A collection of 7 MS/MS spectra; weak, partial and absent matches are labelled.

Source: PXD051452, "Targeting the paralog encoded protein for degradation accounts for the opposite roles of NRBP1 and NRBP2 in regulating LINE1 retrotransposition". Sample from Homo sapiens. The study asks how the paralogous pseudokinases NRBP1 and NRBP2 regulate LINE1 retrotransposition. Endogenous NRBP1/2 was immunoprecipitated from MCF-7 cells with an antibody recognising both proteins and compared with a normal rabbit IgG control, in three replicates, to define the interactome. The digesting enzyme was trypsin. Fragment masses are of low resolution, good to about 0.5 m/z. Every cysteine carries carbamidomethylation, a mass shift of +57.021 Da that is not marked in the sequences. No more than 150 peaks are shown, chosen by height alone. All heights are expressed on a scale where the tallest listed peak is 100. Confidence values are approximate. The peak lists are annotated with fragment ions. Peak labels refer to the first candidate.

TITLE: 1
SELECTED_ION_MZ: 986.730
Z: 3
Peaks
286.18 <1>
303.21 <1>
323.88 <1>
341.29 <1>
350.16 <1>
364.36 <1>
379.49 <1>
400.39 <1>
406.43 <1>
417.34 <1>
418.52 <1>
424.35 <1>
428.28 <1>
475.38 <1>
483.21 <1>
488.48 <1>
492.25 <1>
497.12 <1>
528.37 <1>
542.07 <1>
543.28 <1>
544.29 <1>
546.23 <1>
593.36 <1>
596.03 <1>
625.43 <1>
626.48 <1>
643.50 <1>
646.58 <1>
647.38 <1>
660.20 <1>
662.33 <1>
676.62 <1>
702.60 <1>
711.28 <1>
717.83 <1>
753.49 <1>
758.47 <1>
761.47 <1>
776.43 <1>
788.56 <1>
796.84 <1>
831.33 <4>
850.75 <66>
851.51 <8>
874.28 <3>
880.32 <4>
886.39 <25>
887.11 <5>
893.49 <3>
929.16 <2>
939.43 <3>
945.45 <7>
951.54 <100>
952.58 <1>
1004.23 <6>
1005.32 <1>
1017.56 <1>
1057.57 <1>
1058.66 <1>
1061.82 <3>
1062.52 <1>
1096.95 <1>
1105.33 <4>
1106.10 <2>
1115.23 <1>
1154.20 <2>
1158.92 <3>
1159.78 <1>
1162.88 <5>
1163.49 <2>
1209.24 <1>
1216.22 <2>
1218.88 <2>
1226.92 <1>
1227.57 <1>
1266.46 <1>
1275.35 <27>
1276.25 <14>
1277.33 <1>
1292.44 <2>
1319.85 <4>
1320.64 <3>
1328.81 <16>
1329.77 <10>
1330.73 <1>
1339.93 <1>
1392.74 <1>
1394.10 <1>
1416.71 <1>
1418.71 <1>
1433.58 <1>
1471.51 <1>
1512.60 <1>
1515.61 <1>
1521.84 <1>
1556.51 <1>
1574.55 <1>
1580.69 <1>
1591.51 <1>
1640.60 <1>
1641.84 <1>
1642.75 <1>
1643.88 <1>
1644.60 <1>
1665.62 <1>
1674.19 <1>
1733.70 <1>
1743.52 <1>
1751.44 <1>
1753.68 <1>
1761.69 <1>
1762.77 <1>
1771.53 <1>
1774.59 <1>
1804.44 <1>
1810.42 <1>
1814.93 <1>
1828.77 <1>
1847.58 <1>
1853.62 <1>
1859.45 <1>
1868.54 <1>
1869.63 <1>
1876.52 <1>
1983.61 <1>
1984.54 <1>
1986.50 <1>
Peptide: not identified
Precursor neutral mass: 2957.168 Da

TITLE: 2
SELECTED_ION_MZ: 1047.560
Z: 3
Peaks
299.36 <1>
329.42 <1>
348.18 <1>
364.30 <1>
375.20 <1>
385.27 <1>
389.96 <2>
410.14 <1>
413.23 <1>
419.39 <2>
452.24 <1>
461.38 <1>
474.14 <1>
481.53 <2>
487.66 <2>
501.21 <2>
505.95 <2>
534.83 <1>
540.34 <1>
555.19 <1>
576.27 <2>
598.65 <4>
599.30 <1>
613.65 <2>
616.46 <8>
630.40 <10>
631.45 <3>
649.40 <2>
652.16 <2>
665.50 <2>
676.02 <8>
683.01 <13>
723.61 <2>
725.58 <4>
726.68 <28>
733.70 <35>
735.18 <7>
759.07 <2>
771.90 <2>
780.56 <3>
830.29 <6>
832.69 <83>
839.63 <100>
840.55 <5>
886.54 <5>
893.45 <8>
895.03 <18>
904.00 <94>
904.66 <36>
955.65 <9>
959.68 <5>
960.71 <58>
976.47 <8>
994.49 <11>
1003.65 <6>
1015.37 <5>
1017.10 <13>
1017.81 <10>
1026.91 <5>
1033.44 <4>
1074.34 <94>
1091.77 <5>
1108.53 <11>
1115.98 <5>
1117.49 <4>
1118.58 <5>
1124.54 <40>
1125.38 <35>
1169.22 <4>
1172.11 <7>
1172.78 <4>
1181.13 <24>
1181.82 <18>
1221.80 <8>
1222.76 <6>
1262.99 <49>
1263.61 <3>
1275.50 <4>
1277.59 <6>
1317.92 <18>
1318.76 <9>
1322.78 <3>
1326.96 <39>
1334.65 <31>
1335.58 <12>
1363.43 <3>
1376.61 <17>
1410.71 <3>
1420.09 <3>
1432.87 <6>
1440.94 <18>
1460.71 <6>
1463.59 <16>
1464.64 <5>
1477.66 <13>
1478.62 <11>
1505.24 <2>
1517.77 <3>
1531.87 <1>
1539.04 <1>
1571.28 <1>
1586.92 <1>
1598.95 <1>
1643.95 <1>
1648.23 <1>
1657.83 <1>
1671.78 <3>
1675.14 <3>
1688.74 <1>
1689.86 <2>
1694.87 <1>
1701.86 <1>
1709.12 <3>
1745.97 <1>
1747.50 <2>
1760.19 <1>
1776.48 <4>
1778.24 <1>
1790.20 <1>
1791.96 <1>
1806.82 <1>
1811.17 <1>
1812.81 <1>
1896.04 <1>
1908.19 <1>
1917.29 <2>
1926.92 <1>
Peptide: unknown
Precursor neutral mass: 3139.658 Da

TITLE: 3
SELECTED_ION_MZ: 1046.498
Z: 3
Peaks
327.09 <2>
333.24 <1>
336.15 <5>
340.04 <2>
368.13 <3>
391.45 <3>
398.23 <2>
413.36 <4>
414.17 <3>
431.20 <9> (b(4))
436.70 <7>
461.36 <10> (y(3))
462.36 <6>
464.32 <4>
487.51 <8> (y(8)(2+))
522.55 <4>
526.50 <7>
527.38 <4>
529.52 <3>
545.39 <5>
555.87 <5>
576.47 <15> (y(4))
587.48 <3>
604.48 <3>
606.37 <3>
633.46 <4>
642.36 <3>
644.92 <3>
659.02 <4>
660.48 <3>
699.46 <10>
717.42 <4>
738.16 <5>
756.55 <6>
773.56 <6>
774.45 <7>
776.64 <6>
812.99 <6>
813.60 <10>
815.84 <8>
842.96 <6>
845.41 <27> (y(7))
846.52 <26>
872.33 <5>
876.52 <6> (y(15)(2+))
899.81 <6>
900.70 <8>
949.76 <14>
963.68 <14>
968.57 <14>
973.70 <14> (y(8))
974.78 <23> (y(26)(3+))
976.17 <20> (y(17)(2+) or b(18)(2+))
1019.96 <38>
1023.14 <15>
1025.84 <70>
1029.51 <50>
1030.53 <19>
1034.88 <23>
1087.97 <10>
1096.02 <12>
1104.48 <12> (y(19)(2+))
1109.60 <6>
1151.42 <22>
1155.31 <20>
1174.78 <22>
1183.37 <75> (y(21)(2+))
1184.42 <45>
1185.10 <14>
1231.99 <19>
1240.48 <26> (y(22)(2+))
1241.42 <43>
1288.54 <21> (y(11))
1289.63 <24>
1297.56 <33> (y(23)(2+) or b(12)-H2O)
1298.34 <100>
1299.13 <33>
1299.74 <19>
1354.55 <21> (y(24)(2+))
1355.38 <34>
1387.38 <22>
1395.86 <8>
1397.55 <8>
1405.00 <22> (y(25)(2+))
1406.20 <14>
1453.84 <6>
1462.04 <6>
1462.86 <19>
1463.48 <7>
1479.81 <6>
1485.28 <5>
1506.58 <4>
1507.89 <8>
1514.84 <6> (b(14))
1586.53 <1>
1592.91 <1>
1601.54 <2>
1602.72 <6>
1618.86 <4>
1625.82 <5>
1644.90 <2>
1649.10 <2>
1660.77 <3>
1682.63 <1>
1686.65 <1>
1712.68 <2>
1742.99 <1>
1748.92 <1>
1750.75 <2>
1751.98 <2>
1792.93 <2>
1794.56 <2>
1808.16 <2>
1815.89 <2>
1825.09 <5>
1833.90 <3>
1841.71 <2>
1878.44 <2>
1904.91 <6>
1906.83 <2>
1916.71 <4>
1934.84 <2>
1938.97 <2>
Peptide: NTNTINN(deam)GTQQQAQSM(ox)TTTIKPGDDWKK, probability 45% / NTNTIN(deam)NGTQQQAQSM(ox)TTTIKPGDDWKK, probability 15% / NTNTINNGTQQ(deam)QAQSM(ox)TTTIKPGDDWKK, probability 15% / NTNTINNGTQ(deam)QQAQSM(ox)TTTIKPGDDWKK, probability 10%
Precursor neutral mass: 3136.472 Da

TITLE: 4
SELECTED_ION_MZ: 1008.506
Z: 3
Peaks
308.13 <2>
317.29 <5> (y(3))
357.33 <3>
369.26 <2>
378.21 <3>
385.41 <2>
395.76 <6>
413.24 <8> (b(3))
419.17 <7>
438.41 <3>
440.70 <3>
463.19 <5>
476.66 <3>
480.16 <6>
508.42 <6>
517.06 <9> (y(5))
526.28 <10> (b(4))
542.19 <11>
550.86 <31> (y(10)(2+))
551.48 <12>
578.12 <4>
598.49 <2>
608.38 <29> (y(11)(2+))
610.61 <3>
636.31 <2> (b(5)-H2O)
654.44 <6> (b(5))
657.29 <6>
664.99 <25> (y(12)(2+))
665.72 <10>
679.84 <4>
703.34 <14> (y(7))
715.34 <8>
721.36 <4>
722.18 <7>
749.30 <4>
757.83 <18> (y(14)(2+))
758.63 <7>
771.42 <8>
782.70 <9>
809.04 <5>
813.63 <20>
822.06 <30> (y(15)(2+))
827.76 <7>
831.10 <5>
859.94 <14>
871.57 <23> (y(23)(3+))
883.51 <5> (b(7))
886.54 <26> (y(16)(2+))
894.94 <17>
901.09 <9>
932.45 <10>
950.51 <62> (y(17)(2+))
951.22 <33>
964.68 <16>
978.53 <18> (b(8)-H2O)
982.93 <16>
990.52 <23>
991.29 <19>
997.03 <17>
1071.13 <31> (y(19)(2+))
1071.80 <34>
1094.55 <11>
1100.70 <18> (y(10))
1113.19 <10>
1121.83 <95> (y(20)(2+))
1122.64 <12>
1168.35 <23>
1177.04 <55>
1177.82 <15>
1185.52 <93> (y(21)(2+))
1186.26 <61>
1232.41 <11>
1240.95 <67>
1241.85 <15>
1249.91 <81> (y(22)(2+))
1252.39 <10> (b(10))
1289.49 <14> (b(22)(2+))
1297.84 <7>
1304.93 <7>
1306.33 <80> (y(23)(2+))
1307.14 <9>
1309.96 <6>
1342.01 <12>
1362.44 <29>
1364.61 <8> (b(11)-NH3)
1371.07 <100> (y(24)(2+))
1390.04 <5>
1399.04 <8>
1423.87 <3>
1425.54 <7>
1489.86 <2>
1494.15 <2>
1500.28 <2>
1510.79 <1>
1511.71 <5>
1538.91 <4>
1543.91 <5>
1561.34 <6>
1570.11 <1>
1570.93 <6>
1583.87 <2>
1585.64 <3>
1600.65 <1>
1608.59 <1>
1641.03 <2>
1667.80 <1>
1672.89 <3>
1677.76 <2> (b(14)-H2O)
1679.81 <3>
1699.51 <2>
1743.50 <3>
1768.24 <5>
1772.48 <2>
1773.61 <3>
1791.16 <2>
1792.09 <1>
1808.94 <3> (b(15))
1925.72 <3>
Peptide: (+26)-EQELQQTLQQEQSVLDQLRGEAEAAR, probability 85%
Share of listed intensity explained: 51% | Precursor neutral mass: 3022.496 Da | Stretches of unproven order: E1-Q2, L8-Q9, S13-V14, Q17-R19, G20-E21, A24-R26

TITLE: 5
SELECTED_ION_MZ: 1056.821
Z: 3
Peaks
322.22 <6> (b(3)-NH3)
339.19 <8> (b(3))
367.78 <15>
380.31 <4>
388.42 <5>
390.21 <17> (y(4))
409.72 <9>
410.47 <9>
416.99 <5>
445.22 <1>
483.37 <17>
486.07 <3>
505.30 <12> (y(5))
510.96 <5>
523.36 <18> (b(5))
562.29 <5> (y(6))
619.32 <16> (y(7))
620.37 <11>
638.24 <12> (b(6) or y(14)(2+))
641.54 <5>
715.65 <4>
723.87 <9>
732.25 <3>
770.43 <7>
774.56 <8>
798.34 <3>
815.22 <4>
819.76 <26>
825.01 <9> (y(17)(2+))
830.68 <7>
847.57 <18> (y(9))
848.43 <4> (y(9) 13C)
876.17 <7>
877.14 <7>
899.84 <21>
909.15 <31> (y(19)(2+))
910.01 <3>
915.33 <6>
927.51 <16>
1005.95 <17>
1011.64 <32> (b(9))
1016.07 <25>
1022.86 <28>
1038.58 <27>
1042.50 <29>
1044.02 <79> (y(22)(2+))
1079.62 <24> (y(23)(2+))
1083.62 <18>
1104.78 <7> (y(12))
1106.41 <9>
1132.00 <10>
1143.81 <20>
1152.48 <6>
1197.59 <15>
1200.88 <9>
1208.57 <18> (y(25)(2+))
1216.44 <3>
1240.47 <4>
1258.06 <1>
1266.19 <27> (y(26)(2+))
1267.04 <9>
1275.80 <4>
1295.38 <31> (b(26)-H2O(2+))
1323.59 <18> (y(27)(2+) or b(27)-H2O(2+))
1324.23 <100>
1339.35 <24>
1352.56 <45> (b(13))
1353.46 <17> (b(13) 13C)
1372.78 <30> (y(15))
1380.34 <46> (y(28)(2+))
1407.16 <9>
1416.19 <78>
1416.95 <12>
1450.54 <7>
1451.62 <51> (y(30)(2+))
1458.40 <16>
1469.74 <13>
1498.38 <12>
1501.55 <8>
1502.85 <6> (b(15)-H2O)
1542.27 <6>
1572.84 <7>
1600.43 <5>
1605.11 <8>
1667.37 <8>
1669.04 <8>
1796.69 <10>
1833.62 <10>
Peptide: (+26)-LQAALDDEEAGGRPAM(ox)EPGNGSLDLGGDSAGR, probability 85%
Share of listed intensity explained: 42% | Precursor neutral mass: 3167.441 Da | Stretches of unproven order: L1-Q2, G11-R13, P14-A15, M16-E17, P18-N20, G21-L23, D24-L25, S29-R32

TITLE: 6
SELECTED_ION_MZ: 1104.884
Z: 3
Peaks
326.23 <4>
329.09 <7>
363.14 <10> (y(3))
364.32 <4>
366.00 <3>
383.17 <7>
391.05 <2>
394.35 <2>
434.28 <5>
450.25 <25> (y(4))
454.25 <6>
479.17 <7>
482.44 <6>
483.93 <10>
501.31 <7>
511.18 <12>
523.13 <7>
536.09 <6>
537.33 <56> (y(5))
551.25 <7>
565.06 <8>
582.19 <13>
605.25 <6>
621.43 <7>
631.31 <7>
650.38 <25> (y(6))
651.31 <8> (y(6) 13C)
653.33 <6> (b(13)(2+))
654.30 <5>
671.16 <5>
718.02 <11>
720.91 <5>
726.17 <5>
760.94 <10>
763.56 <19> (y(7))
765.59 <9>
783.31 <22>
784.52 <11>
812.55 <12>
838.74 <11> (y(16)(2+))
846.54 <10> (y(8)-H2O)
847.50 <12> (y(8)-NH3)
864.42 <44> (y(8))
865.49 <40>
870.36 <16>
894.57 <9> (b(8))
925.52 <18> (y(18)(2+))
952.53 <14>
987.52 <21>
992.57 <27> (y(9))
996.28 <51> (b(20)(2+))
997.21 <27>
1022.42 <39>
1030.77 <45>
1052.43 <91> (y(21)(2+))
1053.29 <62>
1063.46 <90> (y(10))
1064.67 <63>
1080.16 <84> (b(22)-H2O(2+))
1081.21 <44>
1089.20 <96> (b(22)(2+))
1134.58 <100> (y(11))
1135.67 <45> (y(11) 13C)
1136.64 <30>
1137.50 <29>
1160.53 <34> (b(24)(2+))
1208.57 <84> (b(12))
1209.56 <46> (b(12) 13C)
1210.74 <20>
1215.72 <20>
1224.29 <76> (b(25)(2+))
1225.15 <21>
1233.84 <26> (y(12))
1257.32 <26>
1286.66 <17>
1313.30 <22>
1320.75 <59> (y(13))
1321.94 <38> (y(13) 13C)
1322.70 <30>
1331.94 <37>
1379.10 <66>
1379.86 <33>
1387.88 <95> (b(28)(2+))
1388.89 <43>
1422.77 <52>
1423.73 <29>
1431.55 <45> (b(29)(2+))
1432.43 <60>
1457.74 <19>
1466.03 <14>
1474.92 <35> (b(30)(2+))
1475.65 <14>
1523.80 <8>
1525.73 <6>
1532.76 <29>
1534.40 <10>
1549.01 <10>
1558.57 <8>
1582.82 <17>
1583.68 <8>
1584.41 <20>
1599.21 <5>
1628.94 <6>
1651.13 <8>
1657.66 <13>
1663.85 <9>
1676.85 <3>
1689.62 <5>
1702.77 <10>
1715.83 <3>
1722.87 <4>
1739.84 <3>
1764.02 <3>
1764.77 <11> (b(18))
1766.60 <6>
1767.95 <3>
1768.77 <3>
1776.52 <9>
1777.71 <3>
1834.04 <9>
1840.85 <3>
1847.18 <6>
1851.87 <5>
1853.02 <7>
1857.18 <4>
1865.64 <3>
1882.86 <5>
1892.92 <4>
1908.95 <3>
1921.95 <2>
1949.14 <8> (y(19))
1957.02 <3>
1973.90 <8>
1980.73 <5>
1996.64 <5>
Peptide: ERSM(ox)SETGTAAAPGVSSELLSVAAQTLLSSDTK selected as M+2, probability 98%
Elemental formula: C136H232N38O55S | Share of listed intensity explained: 49% | Precursor neutral mass: 3311.630 Da (M+2 peak) | Stretches of unproven order: E1-G8, T9-A12, D31-K33

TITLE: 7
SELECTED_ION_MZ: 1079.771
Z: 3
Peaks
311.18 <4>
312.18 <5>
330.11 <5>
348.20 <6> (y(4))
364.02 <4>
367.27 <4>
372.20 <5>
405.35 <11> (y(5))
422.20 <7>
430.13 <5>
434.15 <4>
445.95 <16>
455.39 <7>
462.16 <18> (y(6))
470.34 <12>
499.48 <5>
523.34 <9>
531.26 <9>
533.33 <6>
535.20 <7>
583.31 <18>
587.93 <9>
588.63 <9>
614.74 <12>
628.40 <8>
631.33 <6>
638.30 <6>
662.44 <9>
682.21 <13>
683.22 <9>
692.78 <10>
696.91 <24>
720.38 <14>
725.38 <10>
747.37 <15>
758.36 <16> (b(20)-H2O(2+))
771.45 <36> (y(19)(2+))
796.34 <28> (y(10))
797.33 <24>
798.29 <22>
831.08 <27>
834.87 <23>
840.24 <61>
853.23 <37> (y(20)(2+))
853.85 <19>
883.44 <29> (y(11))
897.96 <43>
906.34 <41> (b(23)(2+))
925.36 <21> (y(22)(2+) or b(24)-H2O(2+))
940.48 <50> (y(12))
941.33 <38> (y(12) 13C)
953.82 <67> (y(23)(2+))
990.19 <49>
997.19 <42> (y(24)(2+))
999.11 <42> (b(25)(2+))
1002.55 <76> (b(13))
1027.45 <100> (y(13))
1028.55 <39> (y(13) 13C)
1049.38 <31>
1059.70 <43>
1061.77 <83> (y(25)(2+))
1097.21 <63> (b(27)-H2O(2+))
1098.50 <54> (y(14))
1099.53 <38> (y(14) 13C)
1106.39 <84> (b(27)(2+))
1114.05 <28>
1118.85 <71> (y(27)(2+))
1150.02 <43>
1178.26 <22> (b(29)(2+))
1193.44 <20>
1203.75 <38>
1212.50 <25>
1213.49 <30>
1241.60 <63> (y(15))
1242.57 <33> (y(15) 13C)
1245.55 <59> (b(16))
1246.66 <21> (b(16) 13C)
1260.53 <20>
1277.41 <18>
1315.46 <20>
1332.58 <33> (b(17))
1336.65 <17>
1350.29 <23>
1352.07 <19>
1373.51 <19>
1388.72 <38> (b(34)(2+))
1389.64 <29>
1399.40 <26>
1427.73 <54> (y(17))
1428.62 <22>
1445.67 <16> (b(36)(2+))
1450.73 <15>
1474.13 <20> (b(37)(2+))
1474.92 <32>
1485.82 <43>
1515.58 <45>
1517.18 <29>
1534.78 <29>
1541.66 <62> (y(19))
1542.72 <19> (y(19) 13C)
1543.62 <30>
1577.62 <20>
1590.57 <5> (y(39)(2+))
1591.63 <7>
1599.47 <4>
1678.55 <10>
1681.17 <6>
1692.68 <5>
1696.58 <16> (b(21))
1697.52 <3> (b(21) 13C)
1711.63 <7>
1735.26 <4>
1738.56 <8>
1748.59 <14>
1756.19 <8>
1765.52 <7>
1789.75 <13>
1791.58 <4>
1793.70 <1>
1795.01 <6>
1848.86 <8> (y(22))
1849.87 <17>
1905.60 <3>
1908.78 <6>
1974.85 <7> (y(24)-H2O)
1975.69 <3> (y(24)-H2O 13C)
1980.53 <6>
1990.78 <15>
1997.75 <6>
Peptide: GGSGGSHGGGSGFGGESGGSYGGGEE(me)ASGSGGGYGGGSGK, probability 75% / GGSGGSHGGGSGFGGESGGSYGGGE(me)EASGSGGGYGGGSGK, probability 10%
Precursor neutral mass: 3236.291 Da